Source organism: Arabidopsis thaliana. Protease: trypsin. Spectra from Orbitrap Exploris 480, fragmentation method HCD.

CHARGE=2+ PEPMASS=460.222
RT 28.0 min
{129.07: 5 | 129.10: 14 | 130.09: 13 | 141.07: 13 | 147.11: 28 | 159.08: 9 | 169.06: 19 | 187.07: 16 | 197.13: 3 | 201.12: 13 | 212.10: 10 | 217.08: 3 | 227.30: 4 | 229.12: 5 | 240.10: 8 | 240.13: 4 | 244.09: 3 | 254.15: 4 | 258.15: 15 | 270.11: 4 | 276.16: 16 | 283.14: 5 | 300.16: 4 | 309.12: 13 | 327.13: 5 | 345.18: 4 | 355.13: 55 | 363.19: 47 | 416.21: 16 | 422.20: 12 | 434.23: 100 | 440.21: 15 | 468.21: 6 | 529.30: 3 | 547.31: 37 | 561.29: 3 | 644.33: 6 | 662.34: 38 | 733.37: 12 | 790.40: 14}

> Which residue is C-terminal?
Lysine, symbol K.

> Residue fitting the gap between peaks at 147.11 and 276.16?
The spacing of 129.05 matches glutamate (E), whose residue mass is 129.04.

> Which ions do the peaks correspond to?
129.07 = internal GA; 129.10 = y1-18; 130.09 = y1-17; 147.11 = y1; 159.08 = a2; 169.06 = b2-18; 187.07 = b2; 201.12 = internal DI-28; 217.08 = internal SE; 229.12 = internal DI; 240.10 = b3-18; 244.09 = internal GAD; 258.15 = y2-18; 276.16 = y2; 300.16 = internal ADI; 345.18 = y3-18; 355.13 = b4-18; 363.19 = y3; 416.21 = y4-18; 434.23 = y4; 468.21 = b5-18; 529.30 = y5-18; 547.31 = y5; 644.33 = y6-18; 662.34 = y6; 733.37 = y7; 790.40 = y8

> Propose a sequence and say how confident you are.
  EGADIASEK (prob. 99%)